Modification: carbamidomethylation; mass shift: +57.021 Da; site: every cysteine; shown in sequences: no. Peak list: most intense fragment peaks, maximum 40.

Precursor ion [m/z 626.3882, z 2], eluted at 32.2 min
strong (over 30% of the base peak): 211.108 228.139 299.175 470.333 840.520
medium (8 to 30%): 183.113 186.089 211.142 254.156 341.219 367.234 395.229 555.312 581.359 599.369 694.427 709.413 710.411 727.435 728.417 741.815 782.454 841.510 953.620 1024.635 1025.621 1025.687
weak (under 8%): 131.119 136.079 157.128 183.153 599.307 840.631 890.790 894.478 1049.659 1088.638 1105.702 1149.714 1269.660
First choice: LNALLQEPLLK 99%
Elemental formula: C58H102N14O16
Calculated mass: 1250.7598 Da
Cleavages seen: 6 of 10
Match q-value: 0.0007
From protein: Ferredoxin--nitrite reductase, chloroplastic (LOC101501715, A0A1S2YIU2)
Residues: 433-443
Organism: Cicer arietinum
Residues the ladder does not order: L1-N2, P8-K11
Assignments: 186.089 = internal-NA | 211.108 = b2-NH3 | 228.139 = b2 | 299.175 = b3 | 395.229 = b4-NH3 | 470.333 = y4 | 581.359 = y5-H2O | 599.369 = y5 | 709.413 = y6-H2O | 710.411 = y6-NH3 | 727.435 = y6 | 782.454 = b7 | 840.520 = y7 | 953.620 = y8 | 1024.635 = y9 | 1088.638 = b10-NH3

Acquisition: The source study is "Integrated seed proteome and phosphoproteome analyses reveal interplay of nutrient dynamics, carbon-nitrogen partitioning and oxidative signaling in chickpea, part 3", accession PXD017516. The sample was prepared from Cicer arietinum. Proteins were cut into peptides with trypsin. The mass spectrometer used for acquisition was TripleTOF 6600.